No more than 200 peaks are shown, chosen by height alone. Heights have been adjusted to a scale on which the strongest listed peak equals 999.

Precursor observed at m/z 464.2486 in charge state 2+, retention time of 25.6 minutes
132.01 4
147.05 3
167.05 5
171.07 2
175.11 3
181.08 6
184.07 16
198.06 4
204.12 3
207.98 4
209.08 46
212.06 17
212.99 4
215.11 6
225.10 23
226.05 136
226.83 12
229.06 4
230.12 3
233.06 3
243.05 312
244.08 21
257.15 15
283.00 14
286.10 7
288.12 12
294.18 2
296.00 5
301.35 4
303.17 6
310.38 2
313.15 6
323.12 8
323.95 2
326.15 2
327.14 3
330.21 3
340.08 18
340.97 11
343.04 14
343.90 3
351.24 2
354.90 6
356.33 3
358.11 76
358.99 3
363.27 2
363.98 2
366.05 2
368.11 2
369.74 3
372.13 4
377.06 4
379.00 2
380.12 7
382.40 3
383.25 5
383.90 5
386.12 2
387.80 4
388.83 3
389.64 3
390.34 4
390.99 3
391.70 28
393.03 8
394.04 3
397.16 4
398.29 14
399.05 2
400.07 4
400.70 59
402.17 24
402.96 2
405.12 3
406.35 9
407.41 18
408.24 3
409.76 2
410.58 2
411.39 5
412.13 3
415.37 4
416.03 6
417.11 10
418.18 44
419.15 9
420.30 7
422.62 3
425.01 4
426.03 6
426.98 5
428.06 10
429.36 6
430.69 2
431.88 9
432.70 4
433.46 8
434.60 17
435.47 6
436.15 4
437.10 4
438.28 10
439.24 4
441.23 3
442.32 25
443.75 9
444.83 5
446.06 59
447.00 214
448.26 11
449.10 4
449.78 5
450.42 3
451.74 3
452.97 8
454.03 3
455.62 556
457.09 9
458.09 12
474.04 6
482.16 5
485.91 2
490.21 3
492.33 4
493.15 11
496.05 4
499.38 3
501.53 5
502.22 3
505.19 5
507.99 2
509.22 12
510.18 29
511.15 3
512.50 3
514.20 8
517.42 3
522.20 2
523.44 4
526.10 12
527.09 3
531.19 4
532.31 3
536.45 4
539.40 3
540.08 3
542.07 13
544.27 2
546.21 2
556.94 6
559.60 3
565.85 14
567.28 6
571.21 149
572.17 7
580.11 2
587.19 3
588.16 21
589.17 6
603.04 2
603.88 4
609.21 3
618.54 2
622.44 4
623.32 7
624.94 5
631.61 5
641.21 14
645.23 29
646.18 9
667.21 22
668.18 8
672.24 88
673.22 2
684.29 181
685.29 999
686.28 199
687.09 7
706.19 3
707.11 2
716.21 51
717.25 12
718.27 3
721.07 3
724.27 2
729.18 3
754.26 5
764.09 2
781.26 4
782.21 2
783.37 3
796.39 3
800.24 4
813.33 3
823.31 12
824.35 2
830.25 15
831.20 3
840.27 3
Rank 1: NQPDNVIK
Confidence: 0.90
Modifications: none | Monoisotopic mass: 926.4821 Da | Precursor mass error: +0.5 ppm | Matched intensity: 43% | Cleavages seen: 2 of 7 | Observed mass: 926.483 Da
Ion assignments: 685.29 -> y6, 243.05 -> b2, 686.28 -> y6 M+1, 571.21 -> y5-NH3, 226.05 -> b2-NH3, 225.10 -> b2-H2O, 667.21 -> y6-H2O, 588.16 -> y5, 668.18 -> y6-H2O M+1, 572.17 -> y5-NH3 M+1, 589.17 -> y5 M+1

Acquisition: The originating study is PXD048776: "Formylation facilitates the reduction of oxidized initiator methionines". The sample under study is from Escherichia coli. The study asks how formylation or acetylation of initiator methionines affects their oxidation and their enzymatic reduction by methionine sulfoxide reductases. These two runs appear to be in vitro assays of a formylated MobB N-terminal substrate reduced by MsrA or by MsrB. The sample: method: C18 nanoLC, Orbitrap Fusion Lumos, positive mode, DDA CID. Enzyme: trypsin. The experiment used CID for fragmentation. Fragment m/z values are accurate only to about 0.5.